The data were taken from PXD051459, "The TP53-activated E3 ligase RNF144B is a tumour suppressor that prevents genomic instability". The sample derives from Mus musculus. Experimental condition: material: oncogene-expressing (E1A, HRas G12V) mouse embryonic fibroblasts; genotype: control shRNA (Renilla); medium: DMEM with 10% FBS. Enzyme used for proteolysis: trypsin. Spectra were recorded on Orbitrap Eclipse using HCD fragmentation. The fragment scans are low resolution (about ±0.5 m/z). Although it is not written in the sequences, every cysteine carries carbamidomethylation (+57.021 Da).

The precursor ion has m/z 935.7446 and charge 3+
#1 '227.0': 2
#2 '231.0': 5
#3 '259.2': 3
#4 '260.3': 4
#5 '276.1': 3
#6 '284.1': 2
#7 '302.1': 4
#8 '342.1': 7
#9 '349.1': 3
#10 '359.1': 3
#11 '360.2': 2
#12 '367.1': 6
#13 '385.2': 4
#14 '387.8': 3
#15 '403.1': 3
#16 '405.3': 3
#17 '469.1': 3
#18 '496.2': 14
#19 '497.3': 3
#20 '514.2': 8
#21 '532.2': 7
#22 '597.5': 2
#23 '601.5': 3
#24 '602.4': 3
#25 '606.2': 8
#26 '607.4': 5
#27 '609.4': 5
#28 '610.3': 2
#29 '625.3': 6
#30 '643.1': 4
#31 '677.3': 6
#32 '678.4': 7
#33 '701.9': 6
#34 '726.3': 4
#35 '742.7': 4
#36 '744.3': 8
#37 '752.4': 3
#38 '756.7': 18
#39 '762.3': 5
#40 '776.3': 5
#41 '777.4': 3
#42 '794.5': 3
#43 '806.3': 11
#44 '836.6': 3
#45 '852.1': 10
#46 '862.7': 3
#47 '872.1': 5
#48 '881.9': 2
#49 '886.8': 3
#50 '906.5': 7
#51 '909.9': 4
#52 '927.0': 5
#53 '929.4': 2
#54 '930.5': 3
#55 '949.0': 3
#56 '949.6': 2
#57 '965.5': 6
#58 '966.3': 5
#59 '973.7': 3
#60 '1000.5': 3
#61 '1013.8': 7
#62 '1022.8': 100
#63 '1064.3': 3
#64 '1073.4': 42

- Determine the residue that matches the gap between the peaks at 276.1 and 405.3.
  Gap of 129.2 observed, consistent with residue mass 129.0 for glutamate (E).

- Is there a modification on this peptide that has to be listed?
  No, none.

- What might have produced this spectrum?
  EGDTEETPEDSLTAGGDTGGREPVEEK
Posterior probability: 0.99

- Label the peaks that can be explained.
  276.1 (y2+) | 284.1 (b3-H2O+) | 302.1 (b3+) | 403.1 (b4+) | 405.3 (y3+) | 514.2 (b5-H2O+) | 532.2 (b5+) | 744.3 (b7-H2O+) | 762.3 (b7+) | 852.1 (y17++) | 1000.5 (y9+) | 1022.8 (y20++) | 1073.4 (y21++)

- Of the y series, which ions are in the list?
  y2, y3, y9, y17, y20 and y21.

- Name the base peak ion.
  m/z 1022.8 = y20++; the last 20 residues (PEDSLTAGGDTGGREPVEEK), charge 2+.

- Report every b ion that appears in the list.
  b3, b4, b5 and b7.